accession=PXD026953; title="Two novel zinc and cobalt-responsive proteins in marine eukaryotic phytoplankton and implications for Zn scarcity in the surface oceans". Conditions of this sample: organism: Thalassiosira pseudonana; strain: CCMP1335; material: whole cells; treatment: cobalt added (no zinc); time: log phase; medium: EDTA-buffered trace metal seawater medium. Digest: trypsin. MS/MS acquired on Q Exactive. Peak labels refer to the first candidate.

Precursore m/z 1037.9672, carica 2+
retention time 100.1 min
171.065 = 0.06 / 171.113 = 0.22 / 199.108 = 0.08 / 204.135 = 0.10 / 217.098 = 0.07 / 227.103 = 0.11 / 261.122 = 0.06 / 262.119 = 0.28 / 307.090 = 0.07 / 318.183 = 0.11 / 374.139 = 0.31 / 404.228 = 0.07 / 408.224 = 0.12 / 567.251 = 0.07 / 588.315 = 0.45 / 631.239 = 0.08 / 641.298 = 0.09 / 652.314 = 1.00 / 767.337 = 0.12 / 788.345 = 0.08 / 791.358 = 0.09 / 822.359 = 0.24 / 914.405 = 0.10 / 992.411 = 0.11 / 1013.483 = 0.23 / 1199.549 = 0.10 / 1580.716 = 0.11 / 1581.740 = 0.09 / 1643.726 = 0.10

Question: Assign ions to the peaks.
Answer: 204.14 [y2 +GK]; 408.22 [y4 +GF]; 652.31 [y6 +PM(ox)]; 767.34 [y7 +D]; 914.41 [y8 +F]; 1013.48 [y9 +V]; 1199.55 [y11 +GE]; 1643.73 [y15]; 822.36 [y15(2+)]; 171.11 [b2 +VA]; 318.18 [b3 +F]; 588.32 [y6-CH4SO]; 641.30 [b6-NH3]; 199.11 [int(PE-CO)]; 227.10 [int(PE)]; 262.12 [int(FN)]; 374.14 [int(PEM(ox))]; 631.24 [int(PEM(ox)AGE)]

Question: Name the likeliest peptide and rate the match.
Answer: VAFNPEM(ox)AGEVFDPM(ox)GFGK (confidence 99%)

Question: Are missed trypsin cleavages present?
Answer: No missed cleavages.